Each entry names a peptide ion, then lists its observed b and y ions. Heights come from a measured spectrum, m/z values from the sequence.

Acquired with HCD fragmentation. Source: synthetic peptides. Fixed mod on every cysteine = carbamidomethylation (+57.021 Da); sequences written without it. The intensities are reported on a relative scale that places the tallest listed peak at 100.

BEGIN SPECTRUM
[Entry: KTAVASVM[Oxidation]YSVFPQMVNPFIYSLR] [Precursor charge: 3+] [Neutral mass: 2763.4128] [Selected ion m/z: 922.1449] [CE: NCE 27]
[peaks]
m/z=895.50, height=100, assignment=y7 | m/z=1009.55, height=90, assignment=y8 |
m/z=1300.66, height=71, assignment=b12 | m/z=732.89, height=66, assignment=y12++ |
m/z=1464.77, height=59, assignment=y12 | m/z=1153.59, height=50, assignment=b11 |
m/z=1108.61, height=41, assignment=y9 | m/z=538.30, height=28, assignment=y4 |
m/z=1239.66, height=28, assignment=y10 | m/z=1054.52, height=26, assignment=b10 |
m/z=806.42, height=24, assignment=y13++ | m/z=175.12, height=17, assignment=y1 |
m/z=828.91, height=17, assignment=b15++ | m/z=471.29, height=12, assignment=b5 |
m/z=375.24, height=10, assignment=y3 | m/z=527.77, height=10, assignment=b10++ |
m/z=657.39, height=10, assignment=b7 | m/z=400.26, height=9, assignment=b4 |
m/z=651.38, height=9, assignment=y5 | m/z=763.39, height=9, assignment=b14++ |
m/z=798.45, height=9, assignment=y6 | m/z=804.43, height=9, assignment=b8
END SPECTRUM

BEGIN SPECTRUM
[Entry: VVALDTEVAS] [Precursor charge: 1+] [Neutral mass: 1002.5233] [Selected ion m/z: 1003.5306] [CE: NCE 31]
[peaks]
m/z=270.18, height=100, assignment=b3 | m/z=728.38, height=65, assignment=b7 |
m/z=199.14, height=49, assignment=b2 | m/z=498.29, height=37, assignment=b5 |
m/z=599.34, height=24, assignment=b6 | m/z=383.27, height=21, assignment=b4 |
m/z=827.45, height=17, assignment=b8
END SPECTRUM

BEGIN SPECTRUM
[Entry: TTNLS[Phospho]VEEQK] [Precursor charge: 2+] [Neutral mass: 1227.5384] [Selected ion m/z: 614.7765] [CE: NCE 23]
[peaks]
m/z=1026.45, height=100, assignment=y8 | m/z=799.32, height=86, assignment=y6 |
m/z=203.10, height=84, assignment=b2 | m/z=513.73, height=62, assignment=y8++ |
m/z=533.26, height=39, assignment=y4 | m/z=912.41, height=37, assignment=y7 |
m/z=317.15, height=29, assignment=b3 | m/z=430.23, height=28, assignment=b4 |
m/z=147.11, height=25, assignment=y1 | m/z=275.17, height=23, assignment=y2 |
m/z=632.33, height=20, assignment=y5 | m/z=404.21, height=17, assignment=y3 |
m/z=564.25, height=15, assignment=y9++ | m/z=954.38, height=8, assignment=b8
END SPECTRUM

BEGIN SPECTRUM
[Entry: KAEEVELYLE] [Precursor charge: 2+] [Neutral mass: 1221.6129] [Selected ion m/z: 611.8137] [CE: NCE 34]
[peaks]
m/z=148.06, height=100, assignment=y1 | m/z=261.14, height=84, assignment=y2 |
m/z=799.42, height=71, assignment=b7 | m/z=962.48, height=62, assignment=b8 |
m/z=686.34, height=28, assignment=b6 | m/z=557.29, height=15, assignment=b5 |
m/z=1075.57, height=8, assignment=b9 | m/z=458.22, height=6, assignment=b4 |
m/z=329.18, height=5, assignment=b3 | m/z=424.21, height=4, assignment=y3 |
m/z=1094.53, height=4, assignment=y9 | m/z=200.14, height=2, assignment=b2 |
m/z=343.67, height=2, assignment=b6++ | m/z=400.21, height=2, assignment=b7++ |
m/z=538.29, height=2, assignment=b9++
END SPECTRUM

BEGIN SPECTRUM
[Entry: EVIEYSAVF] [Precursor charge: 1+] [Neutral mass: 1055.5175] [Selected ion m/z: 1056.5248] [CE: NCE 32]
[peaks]
m/z=229.12, height=100, assignment=b2 | m/z=471.24, height=97, assignment=b4 |
m/z=342.20, height=76, assignment=b3 | m/z=634.31, height=23, assignment=b5 |
m/z=792.38, height=12, assignment=b7 | m/z=721.34, height=11, assignment=b6 |
m/z=265.15, height=9, assignment=y2
END SPECTRUM

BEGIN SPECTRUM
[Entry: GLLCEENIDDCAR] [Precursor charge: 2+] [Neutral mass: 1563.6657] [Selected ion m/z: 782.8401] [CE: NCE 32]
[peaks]
m/z=636.24, height=100, assignment=y5 | m/z=1281.48, height=91, assignment=y10 |
m/z=1121.45, height=88, assignment=y9 | m/z=992.41, height=82, assignment=y8 |
m/z=863.37, height=77, assignment=y7 | m/z=406.19, height=47, assignment=y3 |
m/z=521.21, height=47, assignment=y4 | m/z=749.32, height=47, assignment=y6 |
m/z=171.11, height=34, assignment=b2 | m/z=284.20, height=27, assignment=b3 |
m/z=175.12, height=26, assignment=y1 | m/z=1394.57, height=14, assignment=y11 |
m/z=246.16, height=10, assignment=y2 | m/z=375.17, height=10, assignment=y6++ |
m/z=641.25, height=9, assignment=y10++ | m/z=697.79, height=4, assignment=y11++ |
m/z=444.23, height=3, assignment=b4 | m/z=816.36, height=3, assignment=b7 |
m/z=573.27, height=2, assignment=b5
END SPECTRUM

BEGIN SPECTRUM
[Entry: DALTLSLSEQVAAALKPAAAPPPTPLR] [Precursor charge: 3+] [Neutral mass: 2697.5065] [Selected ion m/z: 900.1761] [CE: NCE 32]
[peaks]
m/z=1087.63, height=100, assignment=y11 | m/z=777.46, height=53, assignment=y7 |
m/z=1093.12, height=46, assignment=y22++ | m/z=993.06, height=34, assignment=y20++ |
m/z=401.20, height=27, assignment=b4 | m/z=300.16, height=25, assignment=b3 |
m/z=187.07, height=23, assignment=b2 | m/z=1049.60, height=18, assignment=y21++ |
m/z=1149.66, height=18, assignment=y23++ | m/z=1200.19, height=17, assignment=y24++ |
m/z=1215.72, height=17, assignment=y12 | m/z=389.23, height=11, assignment=y7++ |
m/z=949.55, height=11, assignment=y19++ | m/z=848.50, height=10, assignment=y8 |
m/z=608.36, height=9, assignment=y12++ | m/z=680.41, height=9, assignment=y6 |
m/z=1328.80, height=9, assignment=y13 | m/z=1399.84, height=9, assignment=y14 |
m/z=885.03, height=8, assignment=y18++ | m/z=1541.92, height=8, assignment=y16 |
m/z=771.46, height=7, assignment=y16++ | m/z=1470.88, height=7, assignment=y15 |
m/z=919.54, height=6, assignment=y9 | m/z=514.29, height=5, assignment=b5 |
m/z=175.12, height=4, assignment=y1 | m/z=340.71, height=4, assignment=y6++ |
m/z=601.32, height=4, assignment=b6 | m/z=735.94, height=4, assignment=y15++ |
m/z=821.00, height=4, assignment=y17++ | m/z=990.57, height=4, assignment=y10 |
m/z=385.26, height=3, assignment=y3 | m/z=544.32, height=3, assignment=y11++ |
m/z=486.30, height=2, assignment=y4 | m/z=700.42, height=2, assignment=y14++ |
m/z=1107.11, height=2, assignment=b23++ | m/z=1157.60, height=2, assignment=b11 |
m/z=664.91, height=1, assignment=y13++ | m/z=714.40, height=1, assignment=b7 |
m/z=1640.98, height=1, assignment=y17
END SPECTRUM

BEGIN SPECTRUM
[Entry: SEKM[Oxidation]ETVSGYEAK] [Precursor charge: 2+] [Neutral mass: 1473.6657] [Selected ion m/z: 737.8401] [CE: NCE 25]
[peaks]
m/z=629.80, height=100, assignment=y11++ | m/z=1130.50, height=47, assignment=y10 |
m/z=983.47, height=37, assignment=y9 | m/z=218.15, height=36, assignment=y2 |
m/z=654.31, height=35, assignment=y6 | m/z=854.43, height=27, assignment=y8 |
m/z=345.18, height=22, assignment=b3 | m/z=753.38, height=16, assignment=y7 |
m/z=1257.53, height=16, assignment=b11 | m/z=621.25, height=15, assignment=b5 |
m/z=567.28, height=14, assignment=y5 | m/z=147.11, height=13, assignment=y1 |
m/z=821.37, height=12, assignment=b7 | m/z=347.19, height=10, assignment=y3 |
m/z=492.21, height=9, assignment=b4 | m/z=1328.57, height=9, assignment=b12 |
m/z=217.08, height=8, assignment=b2 | m/z=722.30, height=7, assignment=b6 |
m/z=908.40, height=7, assignment=b8 | m/z=694.32, height=6, assignment=y12++ |
m/z=510.26, height=4, assignment=y4 | m/z=629.27, height=4, assignment=b11++ |
m/z=565.76, height=2, assignment=y10++ | m/z=664.79, height=2, assignment=b12++ |
m/z=1128.49, height=2, assignment=b10
END SPECTRUM

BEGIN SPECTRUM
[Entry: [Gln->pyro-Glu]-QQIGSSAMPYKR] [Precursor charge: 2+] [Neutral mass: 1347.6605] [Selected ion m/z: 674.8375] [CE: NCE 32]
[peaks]
m/z=563.33, height=100, assignment=y4 | m/z=996.49, height=60, assignment=y9 |
m/z=240.10, height=41, assignment=b2 | m/z=852.44, height=39, assignment=y7 |
m/z=410.20, height=33, assignment=b4 | m/z=694.37, height=32, assignment=y5 |
m/z=353.18, height=30, assignment=b3 | m/z=765.41, height=29, assignment=y6 |
m/z=939.47, height=25, assignment=y8 | m/z=175.12, height=24, assignment=y1 |
m/z=498.75, height=24, assignment=y9++ | m/z=497.24, height=15, assignment=b5 |
m/z=555.29, height=14, assignment=y10++ | m/z=470.24, height=8, assignment=y8++ |
m/z=426.72, height=7, assignment=y7++ | m/z=1109.58, height=7, assignment=y10 |
m/z=303.21, height=6, assignment=y2 | m/z=466.28, height=5, assignment=y3 |
m/z=383.21, height=2, assignment=y6++ | m/z=655.30, height=1, assignment=b7
END SPECTRUM

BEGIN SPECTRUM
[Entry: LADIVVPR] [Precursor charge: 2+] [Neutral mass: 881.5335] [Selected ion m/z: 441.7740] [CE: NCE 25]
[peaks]
m/z=698.42, height=100, assignment=y6 | m/z=470.31, height=71, assignment=y4 |
m/z=300.16, height=40, assignment=b3 | m/z=185.13, height=36, assignment=b2 |
m/z=769.46, height=29, assignment=y7 | m/z=371.24, height=25, assignment=y3 |
m/z=583.39, height=25, assignment=y5 | m/z=272.17, height=10, assignment=y2 |
m/z=413.24, height=7, assignment=b4 | m/z=512.31, height=3, assignment=b5 |
m/z=175.12, height=2, assignment=y1 | m/z=292.20, height=2, assignment=y5++
END SPECTRUM

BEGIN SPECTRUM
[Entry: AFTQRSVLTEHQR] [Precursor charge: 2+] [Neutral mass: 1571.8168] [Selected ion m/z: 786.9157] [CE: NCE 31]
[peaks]
m/z=440.24, height=100, assignment=y3 | m/z=175.12, height=94, assignment=y1 |
m/z=1133.59, height=82, assignment=b10 | m/z=969.51, height=60, assignment=y8 |
m/z=783.41, height=38, assignment=y6 | m/z=670.33, height=34, assignment=y5 |
m/z=1270.65, height=30, assignment=b11 | m/z=699.86, height=29, assignment=b12++ |
m/z=219.11, height=23, assignment=b2 | m/z=1398.71, height=23, assignment=b12 |
m/z=604.32, height=21, assignment=b5 | m/z=303.18, height=19, assignment=y2 |
m/z=635.83, height=19, assignment=b11++ | m/z=569.28, height=18, assignment=y4 |
m/z=882.48, height=15, assignment=y7 | m/z=903.50, height=13, assignment=b8 |
m/z=691.35, height=11, assignment=b6 | m/z=790.42, height=10, assignment=b7 |
m/z=627.34, height=9, assignment=y10++ | m/z=1004.55, height=9, assignment=b9 |
m/z=320.16, height=8, assignment=b3
END SPECTRUM

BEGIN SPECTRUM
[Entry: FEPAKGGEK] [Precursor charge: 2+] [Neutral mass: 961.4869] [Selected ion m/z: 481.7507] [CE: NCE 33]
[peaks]
m/z=686.38, height=100, assignment=y7 | m/z=343.70, height=56, assignment=y7++ |
m/z=390.20, height=26, assignment=y4 | m/z=589.33, height=24, assignment=y6 |
m/z=518.29, height=23, assignment=y5 | m/z=277.12, height=21, assignment=b2 |
m/z=147.11, height=17, assignment=y1 | m/z=333.18, height=3, assignment=y3 |
m/z=276.16, height=2, assignment=y2 | m/z=815.43, height=2, assignment=y8
END SPECTRUM

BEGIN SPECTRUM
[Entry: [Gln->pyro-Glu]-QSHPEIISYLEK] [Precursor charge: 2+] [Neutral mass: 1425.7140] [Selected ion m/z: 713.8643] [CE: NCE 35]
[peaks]
m/z=336.13, height=100, assignment=b3 | m/z=1091.60, height=50, assignment=y9 |
m/z=675.31, height=47, assignment=b6 | m/z=562.23, height=46, assignment=b5 |
m/z=147.11, height=37, assignment=y1 | m/z=788.39, height=33, assignment=b7 |
m/z=276.16, height=31, assignment=y2 | m/z=639.33, height=26, assignment=y5 |
m/z=875.43, height=22, assignment=b8 | m/z=389.24, height=18, assignment=y3 |
m/z=752.42, height=17, assignment=y6 | m/z=552.30, height=12, assignment=y4 |
m/z=865.50, height=12, assignment=y7 | m/z=546.30, height=9, assignment=y9++ |
m/z=1038.49, height=9, assignment=b9 | m/z=994.55, height=8, assignment=y8 |
m/z=1151.57, height=7, assignment=b10 | m/z=614.83, height=5, assignment=y10++ |
m/z=433.18, height=4, assignment=b4 | m/z=1280.62, height=4, assignment=b11 |
m/z=438.22, height=3, assignment=b8++
END SPECTRUM

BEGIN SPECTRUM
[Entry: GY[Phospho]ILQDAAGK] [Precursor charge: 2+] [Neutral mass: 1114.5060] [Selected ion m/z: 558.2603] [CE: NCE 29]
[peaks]
m/z=301.06, height=100, assignment=b2 | m/z=702.38, height=63, assignment=y7 |
m/z=414.14, height=59, assignment=b3 | m/z=589.29, height=39, assignment=y6 |
m/z=815.46, height=34, assignment=y8 | m/z=461.24, height=28, assignment=y5 |
m/z=204.13, height=15, assignment=y2 | m/z=346.21, height=13, assignment=y4 |
m/z=275.17, height=10, assignment=y3 | m/z=527.23, height=9, assignment=b4 |
m/z=147.11, height=4, assignment=y1 | m/z=655.29, height=2, assignment=b5 |
m/z=770.31, height=2, assignment=b6 | m/z=408.23, height=1, assignment=y8++ |
m/z=841.35, height=1, assignment=b7 | m/z=912.39, height=1, assignment=b8
END SPECTRUM